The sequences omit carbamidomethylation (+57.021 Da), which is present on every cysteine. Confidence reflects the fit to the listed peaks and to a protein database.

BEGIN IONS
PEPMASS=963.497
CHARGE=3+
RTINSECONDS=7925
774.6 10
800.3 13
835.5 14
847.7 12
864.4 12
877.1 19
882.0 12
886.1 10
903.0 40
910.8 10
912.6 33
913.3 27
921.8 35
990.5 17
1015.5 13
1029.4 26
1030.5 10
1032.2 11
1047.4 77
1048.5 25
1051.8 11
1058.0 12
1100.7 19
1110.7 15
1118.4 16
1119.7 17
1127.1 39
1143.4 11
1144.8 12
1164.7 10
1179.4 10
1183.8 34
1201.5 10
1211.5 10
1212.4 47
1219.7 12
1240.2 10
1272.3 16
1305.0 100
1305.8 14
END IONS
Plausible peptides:
- DVSLLKIQGGVFEVLATAGDTHLGGEDF (high, 90%)
Matched intensity: 50% | Bond coverage: 9 of 27 | Observed mass: 2887.469 Da | Residues the ladder does not order: D1-V11, F12-L15, D20-T21, H22-G25, D27-F28
Peak identities: b15++ 800.3, b16++ 835.5, b17++ 886.1, b18-H2O++ 912.6, b18++ 921.8, y9 990.5, y10-H2O 1029.4, y10-H2O iso1 1030.5, y10 1047.4, y10 iso1 1048.5, b21++ 1058.0, b11 1110.7, y11 1118.4, y12-H2O 1201.5, b25++ 1240.2, b26++ 1305.0

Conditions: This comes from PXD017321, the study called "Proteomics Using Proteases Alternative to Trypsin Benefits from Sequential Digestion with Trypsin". The sample comes from Schizosaccharomyces pombe OY26. The sample: strain: oy26; material: whole cell lysate; extract: in-gel digest with AspN. Protease used: Asp-N. The instrument was LTQ Orbitrap Elite, and the fragmentation method was CID. The fragment scans are low resolution (about ±0.5 m/z).